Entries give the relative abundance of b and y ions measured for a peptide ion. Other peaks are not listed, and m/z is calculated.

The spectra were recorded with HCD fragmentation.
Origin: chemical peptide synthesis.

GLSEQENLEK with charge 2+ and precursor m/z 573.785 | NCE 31
147.113: 19 "y1"
171.113: 37 "b2"
258.145: 20 "b3"
276.155: 14 "y2"
380.695: 5 "y6^2"
389.239: 8 "y3"
488.733: 18 "y8^2"
503.282: 13 "y4"
545.275: 2 "y9^2"
632.325: 26 "y5"
760.384: 51 "y6"
871.416: 8 "b8"
889.426: 28 "y7"
976.458: 100 "y8"

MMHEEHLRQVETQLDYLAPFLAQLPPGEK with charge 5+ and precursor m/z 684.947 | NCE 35
147.113: 18 "y1"
264.145: 6 "y5^2"
333.177: 6 "y3"
400.147: 5 "b3"
430.230: 21 "y4"
507.903: 3 "b12^3"
527.282: 100 "y5"
529.190: 2 "b4"
550.311: 3 "y10^2"
550.589: 7 "b13^3"
598.837: 4 "y11^2"
626.626: 12 "b15^3"
634.356: 7 "y12^2"
640.366: 19 "y6"
710.827: 8 "b11^2"
761.350: 7 "b12^2"
768.425: 8 "y7"
825.380: 19 "b13^2"
838.451: 5 "y22^3"
839.462: 14 "y8"
881.922: 8 "b14^2"
939.435: 37 "b15^2"
952.546: 7 "y9"
1020.967: 18 "b16^2"
1077.509: 8 "b17^2"
1113.028: 7 "b18^2"

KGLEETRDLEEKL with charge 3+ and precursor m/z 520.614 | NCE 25
132.102: 49 "y1"
186.124: 2 "b2"
260.197: 10 "y2"
389.239: 17 "y3"
465.238: 10 "b8^2"
502.275: 41 "y8^2"
521.780: 8 "b9^2"
557.293: 15 "b5"
566.796: 5 "y9^2"
586.301: 51 "b10^2"
650.823: 84 "b11^2"
687.859: 11 "y11^2"
714.870: 77 "b12^2"
716.370: 100 "y12^2"

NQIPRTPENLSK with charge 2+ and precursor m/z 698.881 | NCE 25
147.113: 25 "y1"
234.145: 52 "y2"
243.109: 82 "b2"
356.193: 62 "b3"
461.272: 32 "y4"
521.288: 17 "y9^2"
525.770: 8 "b9^2"
577.830: 18 "y10^2"
582.312: 25 "b10^2"
625.828: 23 "b11^2"
687.367: 10 "y6"
710.394: 8 "b6"
936.490: 38 "b8"
1041.569: 100 "y9"
1050.533: 28 "b9"
1154.653: 21 "y10"
1163.617: 46 "b10"
1250.649: 33 "b11"

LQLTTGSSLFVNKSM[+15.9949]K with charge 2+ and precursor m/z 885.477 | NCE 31
147.113: 6 "y1"
242.150: 100 "b2"
294.148: 6 "y2"
355.234: 18 "b3"
381.180: 12 "y3"
456.282: 4 "b4"
509.275: 9 "y4"
614.351: 3 "b6"
623.318: 17 "y5"
657.840: 3 "y12^2"
708.364: 6 "y13^2"
722.387: 10 "y6"
764.906: 7 "y14^2"
788.415: 6 "b8"
812.424: 1 "b15^2"
828.935: 2 "y15^2"
869.455: 12 "y7"
982.539: 5 "y8"
1069.571: 7 "y9"
1156.603: 5 "y10"
1213.625: 15 "y11"
1314.672: 15 "y12"
1415.720: 14 "y13"
1476.806: 2 "b14"
1528.804: 10 "y14"

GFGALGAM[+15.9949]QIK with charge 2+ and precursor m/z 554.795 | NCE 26
147.113: 37 "y1"
205.097: 19 "b2"
260.197: 32 "y2"
262.119: 40 "b3"
333.156: 39 "b4"
388.720: 15 "y7^2"
424.239: 4 "y8^2"
446.240: 20 "b5"
452.750: 8 "y9^2"
526.284: 9 "y10^2"
535.291: 10 "y4"
574.298: 3 "b7"
606.328: 17 "y5"
663.349: 100 "y6"
776.433: 49 "y7"
847.471: 13 "y8"
904.492: 28 "y9"
962.476: 6 "b10"

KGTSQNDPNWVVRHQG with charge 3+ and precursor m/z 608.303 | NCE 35
186.124: 15 "b2"
204.098: 24 "y2"
249.133: 2 "y4^2"
251.635: 1 "b5^2"
287.171: 10 "b3"
298.667: 8 "y5^2"
308.656: 4 "b6^2"
341.157: 27 "y3"
348.201: 14 "y6^2"
366.170: 15 "b7^2"
374.203: 6 "b4"
414.696: 4 "b8^2"
441.241: 14 "y7^2"
471.717: 2 "b9^2"
497.258: 36 "y4"
498.262: 14 "y8^2"
502.262: 11 "b5"
546.789: 42 "y9^2"
564.757: 5 "b10^2"
596.326: 100 "y5"
614.291: 1 "b11^2"
616.305: 8 "b6"
695.395: 64 "y6"
725.353: 2 "y12^2"
731.332: 73 "b7"
741.876: 6 "b13^2"
768.869: 2 "y13^2"
810.406: 7 "b14^2"
819.393: 1 "y14^2"
828.385: 2 "b8"
847.903: 4 "y15^2"
881.474: 28 "y7"
942.428: 32 "b9"
995.517: 11 "y8"
1092.570: 8 "y9"
1128.507: 2 "b10"

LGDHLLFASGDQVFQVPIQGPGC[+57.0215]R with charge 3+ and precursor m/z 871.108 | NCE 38
168.078: 1 "y2^2"
171.113: 1 "b2"
175.119: 7 "y1"
212.103: 1 "b4^2"
245.116: 1 "y4^2"
286.140: 1 "b3"
335.150: 1 "y2"
337.656: 1 "y6^2"
392.171: 1 "y3"
394.198: 1 "y7^2"
398.721: 1 "b7^2"
423.199: 13 "b4"
434.240: 1 "b8^2"
442.724: 6 "y8^2"
477.756: 2 "b9^2"
489.224: 10 "y4"
492.258: 1 "y9^2"
506.267: 1 "b10^2"
536.283: 28 "b5"
546.245: 25 "y5"
563.780: 8 "b11^2"
627.809: 5 "b12^2"
649.367: 21 "b6"
674.304: 17 "y6"
677.344: 3 "b13^2"
679.356: 1 "y12^2"
787.388: 6 "y7"
796.435: 15 "b7"
867.472: 18 "b8"
884.441: 100 "y8"
954.504: 5 "b9"
983.509: 14 "y9"
1011.526: 2 "b10"
1111.568: 8 "y10"
1126.553: 7 "b11"
1254.611: 10 "b12"
1258.636: 9 "y11"
1353.680: 4 "b13"
1357.704: 1 "y12"
1500.748: 1 "b14"
1628.807: 1 "b15"

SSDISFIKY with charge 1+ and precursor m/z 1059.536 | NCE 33
175.071: 4 "b2"
290.098: 83 "b3"
310.176: 100 "y2"
403.182: 50 "b4"
423.260: 31 "y3"
490.214: 56 "b5"
570.329: 17 "y4"
637.283: 69 "b6"
657.361: 25 "y5"
750.367: 18 "b7"
770.445: 13 "y6"
878.462: 3 "b8"
885.472: 3 "y7"
972.504: 2 "y8"

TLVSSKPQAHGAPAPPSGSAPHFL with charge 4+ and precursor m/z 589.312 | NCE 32
215.139: 39 "b2"
279.170: 5 "y2"
314.207: 11 "b3"
401.239: 3 "b4"
416.229: 6 "y3"
456.732: 5 "y9^2"
488.271: 1 "b5"
505.256: 19 "y16^3"
505.259: 19 "y10^2"
513.282: 29 "y4"
525.291: 3 "b10^2"
553.801: 11 "b11^2"
584.319: 3 "y5"
589.320: 47 "b12^2"
616.366: 1 "b6"
637.846: 9 "b13^2"
671.351: 4 "y6"
673.365: 100 "b14^2"
721.891: 1 "b15^2"
728.373: 10 "y7"
815.405: 16 "y8"
912.457: 29 "y9"
1009.510: 2 "y10"
1049.574: 2 "b10"
1177.632: 2 "b12"

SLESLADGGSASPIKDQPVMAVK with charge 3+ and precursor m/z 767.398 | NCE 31
147.113: 30 "y1"
201.123: 100 "b2"
246.181: 17 "y2"
317.218: 19 "y3"
330.166: 26 "b3"
417.198: 16 "b4"
448.259: 15 "y4"
530.282: 5 "b5"
613.352: 7 "y11^2"
656.868: 9 "y12^2"
692.387: 5 "y13^2"
735.903: 6 "y14^2"
764.414: 8 "y15^2"
772.439: 12 "y7"
792.924: 43 "y16^2"
850.438: 58 "y17^2"
877.434: 8 "b18^2"
885.956: 84 "y18^2"
887.466: 18 "y8"
942.498: 23 "y19^2"
986.014: 37 "y20^2"
1015.560: 12 "y9"
1050.536: 36 "y21^2"
1225.697: 33 "y11"
1312.729: 11 "y12"
1383.766: 4 "y13"

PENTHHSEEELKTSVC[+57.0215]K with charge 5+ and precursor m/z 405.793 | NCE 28
147.113: 34 "y1"
227.103: 18 "b2"
307.143: 100 "y2"
311.467: 10 "b8^3"
341.146: 11 "b3"
358.659: 28 "b6^2"
361.697: 10 "y6^2"
365.190: 4 "y9^3"
402.175: 42 "b7^2"
406.212: 70 "y3"
418.239: 17 "y7^2"
442.193: 8 "b4"
466.696: 43 "b8^2"
482.760: 5 "y8^2"
493.244: 42 "y4"
511.571: 7 "b13^3"
528.588: 7 "y13^3"
531.218: 28 "b9^2"
540.581: 7 "b14^3"
547.282: 12 "y9^2"
579.252: 26 "b5"
594.292: 57 "y5"
595.739: 35 "b10^2"
652.281: 9 "b11^2"
716.311: 5 "b6"
716.329: 5 "b12^2"
722.387: 12 "y6"
803.343: 4 "b7"

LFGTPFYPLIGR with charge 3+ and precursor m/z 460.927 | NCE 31
175.119: 13 "y1"
232.140: 7 "y2"
261.160: 3 "b2"
278.184: 33 "y5^2"
345.224: 32 "y3"
458.309: 24 "y4"
555.361: 100 "y5"
663.350: 14 "b6"
718.425: 14 "y6"

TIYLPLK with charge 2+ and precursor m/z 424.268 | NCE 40
147.113: 32 "y1"
215.139: 10 "b2"
260.197: 22 "y2"
357.250: 100 "y3"
378.202: 2 "b3"
470.334: 11 "y4"
633.397: 9 "y5"
746.481: 1 "y6"